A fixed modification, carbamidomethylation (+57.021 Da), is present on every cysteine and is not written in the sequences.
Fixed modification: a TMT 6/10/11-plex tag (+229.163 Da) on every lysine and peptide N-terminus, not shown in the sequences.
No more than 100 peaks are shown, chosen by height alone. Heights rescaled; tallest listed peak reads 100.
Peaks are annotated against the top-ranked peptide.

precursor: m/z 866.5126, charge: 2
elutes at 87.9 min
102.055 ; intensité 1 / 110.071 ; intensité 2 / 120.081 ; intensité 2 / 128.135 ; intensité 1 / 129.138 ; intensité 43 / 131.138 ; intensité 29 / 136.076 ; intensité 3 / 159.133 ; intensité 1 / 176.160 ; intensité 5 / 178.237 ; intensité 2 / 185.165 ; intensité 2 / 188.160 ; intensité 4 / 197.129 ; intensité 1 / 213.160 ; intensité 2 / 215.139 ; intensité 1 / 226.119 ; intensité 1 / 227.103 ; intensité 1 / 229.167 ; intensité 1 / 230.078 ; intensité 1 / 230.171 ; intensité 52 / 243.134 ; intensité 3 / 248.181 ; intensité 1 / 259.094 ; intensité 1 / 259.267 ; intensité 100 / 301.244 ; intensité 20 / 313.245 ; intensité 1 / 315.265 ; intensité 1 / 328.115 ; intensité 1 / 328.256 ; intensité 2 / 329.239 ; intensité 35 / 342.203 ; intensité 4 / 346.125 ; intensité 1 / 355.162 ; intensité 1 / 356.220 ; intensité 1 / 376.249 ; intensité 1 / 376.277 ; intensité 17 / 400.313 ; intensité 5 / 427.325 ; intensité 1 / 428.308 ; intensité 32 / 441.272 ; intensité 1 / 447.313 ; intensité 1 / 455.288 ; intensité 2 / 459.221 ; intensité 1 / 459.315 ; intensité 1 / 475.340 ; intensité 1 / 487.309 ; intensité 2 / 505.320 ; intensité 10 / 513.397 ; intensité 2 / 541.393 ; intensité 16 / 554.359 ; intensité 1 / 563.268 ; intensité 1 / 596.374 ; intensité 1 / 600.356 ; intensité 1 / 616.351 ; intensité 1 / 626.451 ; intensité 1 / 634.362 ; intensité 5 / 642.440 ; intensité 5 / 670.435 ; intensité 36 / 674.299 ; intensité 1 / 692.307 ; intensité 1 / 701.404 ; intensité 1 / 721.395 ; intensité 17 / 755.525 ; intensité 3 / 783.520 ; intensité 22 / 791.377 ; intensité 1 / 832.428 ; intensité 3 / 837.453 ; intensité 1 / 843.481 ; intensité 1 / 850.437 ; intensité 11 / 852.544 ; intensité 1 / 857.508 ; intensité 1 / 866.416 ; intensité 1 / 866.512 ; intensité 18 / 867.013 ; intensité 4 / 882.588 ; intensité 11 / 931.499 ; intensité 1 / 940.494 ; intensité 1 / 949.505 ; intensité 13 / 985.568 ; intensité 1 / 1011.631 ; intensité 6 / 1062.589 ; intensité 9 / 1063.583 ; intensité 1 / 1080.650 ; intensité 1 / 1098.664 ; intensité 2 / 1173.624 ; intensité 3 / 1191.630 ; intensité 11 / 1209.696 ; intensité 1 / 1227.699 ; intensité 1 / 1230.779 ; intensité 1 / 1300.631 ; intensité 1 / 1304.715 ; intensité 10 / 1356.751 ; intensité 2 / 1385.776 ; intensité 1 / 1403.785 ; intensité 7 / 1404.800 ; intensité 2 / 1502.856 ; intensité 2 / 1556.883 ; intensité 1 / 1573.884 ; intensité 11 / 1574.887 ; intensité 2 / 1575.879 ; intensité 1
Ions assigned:
mz,ion
376.277,y1
505.320,y2
634.362,y3
721.395,y4
850.437,y5
949.505,y6
1062.589,y7
1191.630,y8
1304.715,y9
1403.785,y10
329.239,b1
428.308,b2
541.393,b3
670.435,b4
783.520,b5
882.588,b6
1011.631,b7
1098.664,b8
1227.699,b9
1356.751,b10
487.309,y2-H2O
616.351,y3-H2O
832.428,y5-H2O
931.499,y6-H2O
1173.624,y8-H2O
1385.776,y10-H2O
1080.650,b8-H2O
1209.696,b9-H2O
301.244,a1
400.313,a2
513.397,a3
642.440,a4
755.525,a5
857.508,precursor-H2O 2+
866.512,precursor 2+
185.165,int(VI-CO)
213.160,int(VI)
215.139,int(IE-CO)
243.134,int(IE)
259.094,int(EE)
328.115,int(ESE-H2O)
342.203,int(VIE)
346.125,int(ESE)
356.220,int(IEL)
455.288,int(VIEL)
102.055,imm(E)
230.171,cleaved tag
128.135,reporter ion
129.138,reporter ion
131.138,reporter ion
867.013,precursor 2+ isotope
Peptide call: VVIELVESEEK, 0.99
Modified residues: only the fixed ones; Molecular formula: C72[13C]8H136N14[15N]2O25; Calculated mass: 1731.0072 Da; Precursor mass error: +2.0 ppm; Bonds covered: 10 of 10; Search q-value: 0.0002; From protein: Co-chaperonin GroES (groES, P28599); Residues: 9-19; Organism: Bacillus subtilis; Precursor neutral mass: 1731.011 Da

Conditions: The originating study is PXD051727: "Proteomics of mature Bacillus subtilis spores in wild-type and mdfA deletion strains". The specimen is from Bacillus subtilis PY79. The sample: strain: PY79; material: mature spores; extract: high pH reversed-phase peptide fraction; fraction: 2. Protein cleavage by trypsin. Analysis was carried out on Orbitrap Fusion.